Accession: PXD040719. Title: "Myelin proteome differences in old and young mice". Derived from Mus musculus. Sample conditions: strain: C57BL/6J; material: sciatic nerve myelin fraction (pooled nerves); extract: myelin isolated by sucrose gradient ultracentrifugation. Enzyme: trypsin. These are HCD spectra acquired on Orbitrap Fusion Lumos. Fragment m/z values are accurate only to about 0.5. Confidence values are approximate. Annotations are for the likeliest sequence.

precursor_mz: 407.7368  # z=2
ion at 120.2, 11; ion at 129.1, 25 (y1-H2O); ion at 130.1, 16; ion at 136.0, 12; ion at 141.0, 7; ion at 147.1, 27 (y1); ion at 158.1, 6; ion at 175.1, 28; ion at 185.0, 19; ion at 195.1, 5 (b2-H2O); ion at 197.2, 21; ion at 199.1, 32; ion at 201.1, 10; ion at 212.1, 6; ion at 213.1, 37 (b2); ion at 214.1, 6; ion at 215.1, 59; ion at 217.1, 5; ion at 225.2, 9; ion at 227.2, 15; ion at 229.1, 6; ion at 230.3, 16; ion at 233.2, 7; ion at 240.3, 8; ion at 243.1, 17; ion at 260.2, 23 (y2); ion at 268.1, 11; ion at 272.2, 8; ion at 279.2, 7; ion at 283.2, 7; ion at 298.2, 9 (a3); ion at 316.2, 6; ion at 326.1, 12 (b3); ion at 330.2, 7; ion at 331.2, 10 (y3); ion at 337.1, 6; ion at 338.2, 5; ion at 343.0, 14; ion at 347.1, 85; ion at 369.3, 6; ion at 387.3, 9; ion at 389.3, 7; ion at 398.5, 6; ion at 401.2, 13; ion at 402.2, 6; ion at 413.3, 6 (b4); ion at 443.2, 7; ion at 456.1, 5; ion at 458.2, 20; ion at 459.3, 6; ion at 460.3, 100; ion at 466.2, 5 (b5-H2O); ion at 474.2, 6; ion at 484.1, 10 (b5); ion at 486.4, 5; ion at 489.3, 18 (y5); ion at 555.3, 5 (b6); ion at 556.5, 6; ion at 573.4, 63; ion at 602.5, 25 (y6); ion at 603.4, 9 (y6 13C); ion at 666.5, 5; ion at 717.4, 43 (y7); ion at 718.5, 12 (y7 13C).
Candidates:
1) PDLSAALK - almost certain, 99%
Formula: C36H63N9O12
Mass error: -0.7 ppm
Explained intensity: 28%
Bond coverage: 7 of 7
Organism: Mus musculus
Neutral mass: 813.459 Da
Order not fixed by the main ion series: none